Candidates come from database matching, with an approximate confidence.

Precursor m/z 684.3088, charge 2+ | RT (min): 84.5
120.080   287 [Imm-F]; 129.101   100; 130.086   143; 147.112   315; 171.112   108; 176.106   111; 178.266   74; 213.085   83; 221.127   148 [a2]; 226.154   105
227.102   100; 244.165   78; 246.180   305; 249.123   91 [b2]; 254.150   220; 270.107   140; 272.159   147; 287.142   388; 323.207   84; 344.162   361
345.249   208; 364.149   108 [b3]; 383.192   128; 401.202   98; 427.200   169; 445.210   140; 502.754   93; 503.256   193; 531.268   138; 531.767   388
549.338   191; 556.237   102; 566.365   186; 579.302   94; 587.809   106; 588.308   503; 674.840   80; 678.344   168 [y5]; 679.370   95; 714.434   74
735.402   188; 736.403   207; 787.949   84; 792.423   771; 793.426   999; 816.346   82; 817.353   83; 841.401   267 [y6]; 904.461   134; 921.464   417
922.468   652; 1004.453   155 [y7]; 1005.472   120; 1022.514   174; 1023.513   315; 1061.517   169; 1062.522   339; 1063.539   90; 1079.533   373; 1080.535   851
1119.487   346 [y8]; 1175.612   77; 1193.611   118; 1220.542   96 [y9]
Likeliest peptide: FTDYYMSWVR
Confidence in the match: 80%

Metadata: Species: Homo sapiens. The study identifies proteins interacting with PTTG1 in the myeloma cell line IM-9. Conditions of this sample: strain: IM-9; material: cells; genotype: overexpression of HA-PTTG1; treatment: anti-HA immunoprecipitation (bait HA-PTTG1); extract: anti-HA agarose immunoprecipitate, SDS-PAGE gel bands. Proteins were proteolysed with trypsin. The instrument in this experiment was LTQ Orbitrap; ions were fragmented by HCD.